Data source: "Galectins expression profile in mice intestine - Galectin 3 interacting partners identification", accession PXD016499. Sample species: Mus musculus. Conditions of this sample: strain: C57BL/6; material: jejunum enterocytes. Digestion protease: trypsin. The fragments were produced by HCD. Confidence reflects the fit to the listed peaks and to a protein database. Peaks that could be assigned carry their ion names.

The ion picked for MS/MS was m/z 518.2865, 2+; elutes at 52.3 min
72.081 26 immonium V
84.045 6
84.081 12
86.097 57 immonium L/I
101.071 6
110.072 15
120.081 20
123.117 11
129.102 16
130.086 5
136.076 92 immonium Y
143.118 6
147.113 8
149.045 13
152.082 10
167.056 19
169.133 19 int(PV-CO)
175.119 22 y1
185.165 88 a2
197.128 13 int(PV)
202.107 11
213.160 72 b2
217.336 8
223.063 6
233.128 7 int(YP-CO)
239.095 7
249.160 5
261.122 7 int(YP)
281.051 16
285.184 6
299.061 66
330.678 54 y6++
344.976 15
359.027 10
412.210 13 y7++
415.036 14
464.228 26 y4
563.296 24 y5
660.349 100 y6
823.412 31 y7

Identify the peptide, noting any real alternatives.
VLYPVASMR [0.99]

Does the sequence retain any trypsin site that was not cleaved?
No missed cleavages.

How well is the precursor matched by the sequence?
The deviation from the calculated m/z of 518.2864 is +0.2 ppm.

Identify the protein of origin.
Myotubularin (Mtm1, Q9Z2C5), residues 521 to 529; it is shared, with other genes numbering 2.

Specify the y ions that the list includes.
y1, y4, y5, y6 and y7.